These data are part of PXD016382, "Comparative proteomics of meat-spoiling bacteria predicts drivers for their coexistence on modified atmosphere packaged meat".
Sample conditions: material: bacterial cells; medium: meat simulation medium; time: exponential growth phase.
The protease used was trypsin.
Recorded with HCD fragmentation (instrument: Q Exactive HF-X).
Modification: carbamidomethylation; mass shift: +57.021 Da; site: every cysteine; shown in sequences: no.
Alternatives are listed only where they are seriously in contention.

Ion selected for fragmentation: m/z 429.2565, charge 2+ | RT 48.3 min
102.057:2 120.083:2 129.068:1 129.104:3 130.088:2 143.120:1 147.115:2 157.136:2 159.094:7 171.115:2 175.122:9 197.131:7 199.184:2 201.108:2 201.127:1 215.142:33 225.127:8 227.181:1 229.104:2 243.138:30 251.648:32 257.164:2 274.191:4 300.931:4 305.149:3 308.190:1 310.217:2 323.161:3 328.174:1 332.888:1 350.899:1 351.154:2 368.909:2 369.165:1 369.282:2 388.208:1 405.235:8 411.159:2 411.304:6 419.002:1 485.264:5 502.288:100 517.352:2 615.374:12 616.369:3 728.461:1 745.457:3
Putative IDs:
- ELIPMVR | 0.99
Monoisotopic mass: 856.4841 Da
Mass error: +16.8 ppm
Cleavages seen: 6 of 6
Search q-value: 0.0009
Assigned peaks:
102.057 2 a_1
120.083 2 ?
129.068 1 ?
129.104 3 ?
130.088 2 ?
143.120 1 ?
147.115 2 ?
157.136 2 ?
159.094 7 ?
171.115 2 ?
175.122 9 y_1
197.131 7 ?
199.184 2 int(LI-CO)
201.108 2 int(PM-CO)
201.127 1 ?
215.142 33 a_2
225.127 8 b_2-H2O
227.181 1 int(LI)
229.104 2 int(PM)
243.138 30 b_2
251.648 32 y_4++
257.164 2 y_2-NH3
274.191 4 y_2
300.931 4 ?
305.149 3 ?
308.190 1 y_5++
310.217 2 ?
323.161 3 ?
328.174 1 int(PMV)
332.888 1 ?
350.899 1 ?
351.154 2 ?
368.909 2 ?
369.165 1 ?
369.282 2 ?
388.208 1 y_3-NH3
405.235 8 y_3
411.159 2 ?
411.304 6 ?
419.002 1 ?
485.264 5 y_4-NH3
502.288 100 y_4
517.352 2 ?
615.374 12 y_5
616.369 3 ?
728.461 1 y_6
745.457 3 ?